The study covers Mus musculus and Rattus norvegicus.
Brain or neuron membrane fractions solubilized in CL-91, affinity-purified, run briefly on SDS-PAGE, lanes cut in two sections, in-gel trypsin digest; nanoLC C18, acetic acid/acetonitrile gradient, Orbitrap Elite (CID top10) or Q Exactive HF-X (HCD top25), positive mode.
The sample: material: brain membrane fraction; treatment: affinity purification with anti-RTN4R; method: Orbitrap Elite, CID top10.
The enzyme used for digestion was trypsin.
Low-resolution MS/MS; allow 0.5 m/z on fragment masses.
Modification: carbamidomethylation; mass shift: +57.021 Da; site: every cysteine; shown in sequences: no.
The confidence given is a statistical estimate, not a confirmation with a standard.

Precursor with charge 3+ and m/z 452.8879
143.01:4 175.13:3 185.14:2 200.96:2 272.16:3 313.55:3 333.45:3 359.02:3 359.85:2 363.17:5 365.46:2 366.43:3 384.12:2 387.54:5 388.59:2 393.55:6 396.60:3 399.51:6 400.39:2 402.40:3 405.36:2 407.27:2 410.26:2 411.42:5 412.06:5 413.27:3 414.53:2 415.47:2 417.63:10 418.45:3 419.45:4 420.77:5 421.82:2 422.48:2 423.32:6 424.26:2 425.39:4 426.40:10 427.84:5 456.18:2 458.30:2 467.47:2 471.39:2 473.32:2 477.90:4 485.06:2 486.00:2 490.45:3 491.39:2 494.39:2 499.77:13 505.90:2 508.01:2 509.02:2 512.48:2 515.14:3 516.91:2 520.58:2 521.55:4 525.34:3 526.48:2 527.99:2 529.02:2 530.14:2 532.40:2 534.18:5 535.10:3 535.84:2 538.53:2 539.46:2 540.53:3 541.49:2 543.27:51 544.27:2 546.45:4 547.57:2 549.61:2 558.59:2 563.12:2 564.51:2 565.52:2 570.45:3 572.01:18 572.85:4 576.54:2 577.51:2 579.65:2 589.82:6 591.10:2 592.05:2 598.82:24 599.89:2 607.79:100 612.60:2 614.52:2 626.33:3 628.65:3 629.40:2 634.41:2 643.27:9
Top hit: AAESSGEVSIHNR
Chance of being right: 99%
Also possible: none
Modified residues: none; Intensity explained: 45%; Bonds covered: 7 of 12; Organism: Mus musculus; Observed mass: 1355.642 Da
Identified fragments:
* 143.01 = b2
* 175.13 = y1
* 426.40 = y3
* 499.77 = y9^2
* 543.27 = y10^2
* 598.82 = y11-H2O^2
* 607.79 = y11^2
* 626.33 = y5
* 643.27 = y12^2